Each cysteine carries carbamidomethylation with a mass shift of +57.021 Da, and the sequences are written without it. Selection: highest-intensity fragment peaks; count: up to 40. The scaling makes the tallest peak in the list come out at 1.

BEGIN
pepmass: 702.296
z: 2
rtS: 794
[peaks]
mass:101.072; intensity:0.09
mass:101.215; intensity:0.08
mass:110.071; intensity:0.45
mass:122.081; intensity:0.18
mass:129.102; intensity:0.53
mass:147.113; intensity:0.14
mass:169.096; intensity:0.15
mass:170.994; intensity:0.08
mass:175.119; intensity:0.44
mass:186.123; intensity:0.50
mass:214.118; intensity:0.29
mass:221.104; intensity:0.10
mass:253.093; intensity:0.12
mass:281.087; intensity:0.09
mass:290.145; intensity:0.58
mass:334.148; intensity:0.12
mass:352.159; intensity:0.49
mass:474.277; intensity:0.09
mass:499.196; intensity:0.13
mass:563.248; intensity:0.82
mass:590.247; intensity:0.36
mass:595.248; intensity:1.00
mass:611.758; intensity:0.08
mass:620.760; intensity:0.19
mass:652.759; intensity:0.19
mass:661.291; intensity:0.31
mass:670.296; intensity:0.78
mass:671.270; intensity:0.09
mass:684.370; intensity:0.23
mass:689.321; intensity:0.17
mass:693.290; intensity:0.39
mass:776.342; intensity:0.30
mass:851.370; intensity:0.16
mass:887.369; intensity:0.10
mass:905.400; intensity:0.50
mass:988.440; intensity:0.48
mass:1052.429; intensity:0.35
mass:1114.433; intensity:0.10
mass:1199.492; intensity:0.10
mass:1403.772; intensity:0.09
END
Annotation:
175.119,y1
290.145,y2
590.247,y5
689.321,y6
776.342,y7
905.400,y8
1052.429,y9
595.248,y10(2+)
652.759,y11(2+)
352.159,b3
499.196,b4
1114.433,b10
563.248,y10-CH4SO(2+)
620.760,y11-CH4SO(2+)
334.148,b3-H2O
670.296,prec-CH4SO(2+)
693.290,prec-H2O(2+)
253.093,int DH
101.072,imm Q
110.071,imm H
Proposed sequence: VDHM(ox)ESVGQDDR (secure)
Modifications: oxidation on M4; Chemical formula: C54H86N18O24S; Monoisotopic mass: 1402.5783 Da; Taxon: Marchantia polymorpha; Observed mass: 1402.577 Da

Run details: Source organism: Marchantia polymorpha. Conditions of this sample: run type: fraction series; material: thallus with rhizoids; pooled conditions: Tak-1, Tak-2, Mpfer-1, Mpmri-1; extract: strong cation exchange fractionation; fraction: SCX fraction 6. Digestion of the proteins employed trypsin. Instrument = Q Exactive Plus; fragmentation = HCD.